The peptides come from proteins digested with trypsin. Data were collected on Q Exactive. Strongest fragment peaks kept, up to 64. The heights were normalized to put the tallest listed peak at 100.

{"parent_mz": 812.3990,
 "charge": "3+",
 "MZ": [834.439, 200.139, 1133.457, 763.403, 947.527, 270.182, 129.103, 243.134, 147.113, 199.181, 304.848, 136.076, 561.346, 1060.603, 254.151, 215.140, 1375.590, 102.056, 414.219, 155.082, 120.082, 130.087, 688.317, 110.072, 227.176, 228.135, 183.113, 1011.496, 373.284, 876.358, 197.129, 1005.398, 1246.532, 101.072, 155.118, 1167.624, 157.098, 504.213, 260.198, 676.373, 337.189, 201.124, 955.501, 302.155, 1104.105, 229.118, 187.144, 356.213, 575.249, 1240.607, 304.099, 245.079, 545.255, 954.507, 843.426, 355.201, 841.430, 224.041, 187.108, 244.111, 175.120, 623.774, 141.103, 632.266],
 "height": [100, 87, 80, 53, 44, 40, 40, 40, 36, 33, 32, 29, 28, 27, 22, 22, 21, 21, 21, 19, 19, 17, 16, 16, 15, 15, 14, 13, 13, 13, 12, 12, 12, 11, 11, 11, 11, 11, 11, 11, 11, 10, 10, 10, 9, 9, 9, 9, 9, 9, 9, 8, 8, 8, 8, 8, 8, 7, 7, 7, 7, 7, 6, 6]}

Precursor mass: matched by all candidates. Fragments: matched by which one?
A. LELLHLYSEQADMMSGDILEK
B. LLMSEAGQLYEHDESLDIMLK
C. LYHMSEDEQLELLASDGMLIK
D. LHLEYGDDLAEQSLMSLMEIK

Answer: C (LYHMSEDEQLELLASDGMLIK). Matched b and y ions stand at 3 for A, 3 for B, 19 for C and 2 for D.

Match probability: 99%
Ions assigned: 101.072 is Q immonium, 102.056 is E immonium, 110.072 is H immonium, 129.103 is y1-H2O, 130.087 is y1-NH3, 136.076 is Y immonium, 147.113 is y1, 187.144 is y3++, 199.181 is LL-CO internal, 215.140 is LE-CO internal, 227.176 is LL internal, 243.134 is LE internal, 245.079 is ED internal, 260.198 is y2, 302.155 is GML internal, 304.099 is DGM internal, 373.284 is y3, 414.219 is b3, 545.255 is b4, 561.346 is y5, 623.774 is b10++, 676.373 is y6, 763.403 is y7, 834.439 is y8, 876.358 is b7, 947.527 is y9, 1005.398 is b8, 1011.496 is y18++, 1060.603 is y10, 1133.457 is b9, 1246.532 is b10, 1375.590 is b11